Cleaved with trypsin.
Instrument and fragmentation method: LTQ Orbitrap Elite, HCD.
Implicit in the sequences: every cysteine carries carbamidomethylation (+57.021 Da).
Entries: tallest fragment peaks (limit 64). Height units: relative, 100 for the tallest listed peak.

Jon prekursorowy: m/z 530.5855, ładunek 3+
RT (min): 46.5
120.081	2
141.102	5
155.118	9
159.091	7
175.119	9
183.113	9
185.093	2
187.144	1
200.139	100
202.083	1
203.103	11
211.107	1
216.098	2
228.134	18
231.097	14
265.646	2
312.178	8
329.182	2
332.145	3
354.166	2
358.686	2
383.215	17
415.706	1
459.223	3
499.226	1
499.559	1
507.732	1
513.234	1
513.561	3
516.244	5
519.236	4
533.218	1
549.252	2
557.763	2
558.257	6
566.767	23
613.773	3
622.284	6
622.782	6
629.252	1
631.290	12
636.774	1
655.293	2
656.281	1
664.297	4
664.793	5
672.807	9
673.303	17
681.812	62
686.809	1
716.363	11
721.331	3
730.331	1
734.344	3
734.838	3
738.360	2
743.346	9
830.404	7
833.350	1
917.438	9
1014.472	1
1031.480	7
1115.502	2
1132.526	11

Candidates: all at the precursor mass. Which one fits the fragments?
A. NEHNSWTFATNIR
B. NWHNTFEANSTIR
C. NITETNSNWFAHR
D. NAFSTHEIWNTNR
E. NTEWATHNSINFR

The answer is C, NITETNSNWFAHR.

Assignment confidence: very high, 99%
Marked peaks:
- Imm-F, 120.081
- Imm-W, 159.091
- y1, 175.119
- a2, 200.139
- internal NS, 202.083
- internal TE-CO, 203.103
- b2-NH3, 211.107
- internal TN, 216.098
- b2, 228.134
- internal TE, 231.097
- y4++, 265.646
- y2, 312.178
- b3, 329.182
- internal TET, 332.145
- y5++, 358.686
- y3, 383.215
- y6++, 415.706
- y7++, 459.223
- y8-NH3++, 507.732
- y8++, 516.244
- internal NWFA, 519.236
- y9-H2O++, 557.763
- y9-NH3++, 558.257
- y9++, 566.767
- y10-H2O++, 622.284
- y10-H2O++ isotope, 622.782
- y10++, 631.290
- y11-H2O++, 672.807
- y11++, 681.812
- y5, 716.363
- y12++, 738.360
- y6, 830.404
- y7, 917.438
- y8, 1031.480
- y9-NH3, 1115.502
- y9, 1132.526